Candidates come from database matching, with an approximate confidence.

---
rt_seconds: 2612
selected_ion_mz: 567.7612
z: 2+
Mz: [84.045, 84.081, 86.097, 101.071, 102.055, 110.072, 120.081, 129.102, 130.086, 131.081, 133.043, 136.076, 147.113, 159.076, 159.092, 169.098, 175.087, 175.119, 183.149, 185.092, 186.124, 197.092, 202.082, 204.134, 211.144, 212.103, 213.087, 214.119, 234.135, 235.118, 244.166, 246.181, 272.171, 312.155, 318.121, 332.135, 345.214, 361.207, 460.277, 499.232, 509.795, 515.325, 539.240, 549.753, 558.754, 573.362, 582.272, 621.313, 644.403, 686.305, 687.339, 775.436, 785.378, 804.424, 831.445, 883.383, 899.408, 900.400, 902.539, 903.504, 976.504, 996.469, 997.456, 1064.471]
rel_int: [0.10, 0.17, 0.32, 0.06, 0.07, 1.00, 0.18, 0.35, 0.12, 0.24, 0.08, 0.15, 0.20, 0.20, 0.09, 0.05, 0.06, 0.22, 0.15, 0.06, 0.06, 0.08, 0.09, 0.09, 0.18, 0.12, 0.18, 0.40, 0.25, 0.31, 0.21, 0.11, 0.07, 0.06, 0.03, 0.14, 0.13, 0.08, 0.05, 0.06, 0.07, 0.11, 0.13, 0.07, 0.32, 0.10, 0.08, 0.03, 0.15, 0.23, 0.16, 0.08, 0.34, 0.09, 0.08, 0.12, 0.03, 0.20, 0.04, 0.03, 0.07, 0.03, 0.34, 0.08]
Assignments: y1 +R at 175.119 | y4 +GFC(+57.02) at 539.240 | y5 +F at 686.305 | y6 +V at 785.378 | y7 +N(+0.98) at 900.400 | y8 +P at 997.456 | y8^2 at 499.232 | b2 +HP at 235.118 | y2-NH3 at 318.121 | y7-NH3 at 883.383 | b3-H2O at 332.135 | precursor-H2O^2 at 558.754 | int(PN(+0.98)V) at 312.155 | H immonium at 110.072 | F immonium at 120.081 | C(cam) immonium at 133.043
Candidate: HPN(+0.98)VFGFC(+57.02)R
Est. probability: 0.99
PTMs: deamidation on N3 and carbamidomethylation on C8 | Calculated mass: 1133.5076 Da | Error: +0.2 ppm | Matched intensity: 39% | Backbone bonds with an ion: 6 of 8 | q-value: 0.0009 | Species: Homo sapiens | Observed mass: 1133.508 Da | Residues the ladder does not order: G6-C8

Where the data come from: Organism of origin: Homo sapiens. Digested with trypsin. The instrument in this experiment was Q Exactive HF.